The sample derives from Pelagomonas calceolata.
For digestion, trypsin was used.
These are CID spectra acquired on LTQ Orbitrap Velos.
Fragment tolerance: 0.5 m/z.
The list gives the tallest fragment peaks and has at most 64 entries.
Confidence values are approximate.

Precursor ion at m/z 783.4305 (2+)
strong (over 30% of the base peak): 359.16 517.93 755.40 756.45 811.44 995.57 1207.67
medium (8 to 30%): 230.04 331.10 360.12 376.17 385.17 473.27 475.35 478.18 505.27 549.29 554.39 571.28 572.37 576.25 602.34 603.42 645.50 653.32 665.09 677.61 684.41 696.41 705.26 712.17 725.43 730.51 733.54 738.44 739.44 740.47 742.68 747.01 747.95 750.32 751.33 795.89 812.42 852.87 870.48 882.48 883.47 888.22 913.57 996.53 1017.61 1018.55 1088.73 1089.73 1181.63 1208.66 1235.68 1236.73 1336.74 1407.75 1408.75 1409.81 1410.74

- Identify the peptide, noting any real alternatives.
  (+229.16)-TFAFDALPDALR [0.99]

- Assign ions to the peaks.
  y3 +ALR 359.16; y5 +PD 571.28; y6 +L 684.41; y7 +A 755.40; y8 +D 870.48; y9 +F 1017.61; y10 +A 1088.73; y11 +F 1235.68; b1 +(+229.16)-T 331.10; b2 +F 478.18; b3 +A 549.29; b4 +F 696.41; b5 +D 811.44; b6 +A 882.48; b7 +L 995.57; b9 +PD 1207.67; y7-NH3 738.44; y3 13C 360.12; y5 13C 572.37; y7 13C 756.45; b5 13C 812.42; b6 13C 883.47; b7 13C 996.53; y9 13C 1018.55; b9 13C 1208.66; y11 13C 1236.73